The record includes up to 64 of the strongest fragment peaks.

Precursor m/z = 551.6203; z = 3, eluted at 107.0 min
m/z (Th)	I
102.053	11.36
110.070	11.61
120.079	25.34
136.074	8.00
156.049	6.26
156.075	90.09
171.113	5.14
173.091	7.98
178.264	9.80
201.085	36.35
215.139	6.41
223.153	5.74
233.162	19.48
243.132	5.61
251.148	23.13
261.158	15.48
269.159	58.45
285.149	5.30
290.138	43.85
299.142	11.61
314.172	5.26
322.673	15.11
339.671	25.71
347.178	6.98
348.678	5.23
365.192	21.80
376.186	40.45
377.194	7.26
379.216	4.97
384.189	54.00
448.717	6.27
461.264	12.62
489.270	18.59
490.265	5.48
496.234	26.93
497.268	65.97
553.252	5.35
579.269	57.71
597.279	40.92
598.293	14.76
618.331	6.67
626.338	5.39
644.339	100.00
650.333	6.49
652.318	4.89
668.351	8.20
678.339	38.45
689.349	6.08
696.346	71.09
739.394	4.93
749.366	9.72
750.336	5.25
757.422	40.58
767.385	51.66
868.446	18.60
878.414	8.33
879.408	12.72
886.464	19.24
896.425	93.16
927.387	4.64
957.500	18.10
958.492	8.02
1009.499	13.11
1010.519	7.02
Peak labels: 102.05: imm. E, 110.07: imm. H, 120.08: imm. F, 156.08: y1, 171.11: internal-VA, 173.09: internal-AE-28, 201.09: internal-AE, 215.14: internal-EL-28, 223.15: a2, 233.16: internal-LF-28, 243.13: internal-EL, 251.15: b2, 261.16: internal-LF, 269.16: y2, 290.14: b5-18^2, 299.14: b5^2, 314.17: internal-AEL, 322.67: y5^2, 339.67: b6-18^2, 347.18: b3-18, 348.68: b6^2, 365.19: b3, 376.19: internal-FLD, 379.22: y6^2, 384.19: y3, 448.72: b8^2, 489.27: internal-LFLD, 496.23: b4, 497.27: y4, 579.27: b5-18, 597.28: b5, 626.34: y5-18, 644.34: y5, 668.35: a6, 678.34: b6-18, 696.35: b6, 739.39: a7, 749.37: b7-18, 757.42: y6, 767.39: b7, 868.45: y7-18, 878.41: b8-18, 879.41: b8-17, 886.46: y7, 896.43: b8, 957.50: y8, 1009.50: b9
Best hit: HLNMTVAELFLDIH
Certainty: 99%
PTMs: none
Elemental formula: C75H117N19O21S
Matched intensity: 91%
Bonds covered: 12 of 13
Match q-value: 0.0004
Neutral mass: 1651.839 Da
Order not shown by the fragments: H1-L2

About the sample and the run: The sample: organism: Saccharomyces cerevisiae. The protease used was trypsin. Fragmentation mode: HCD.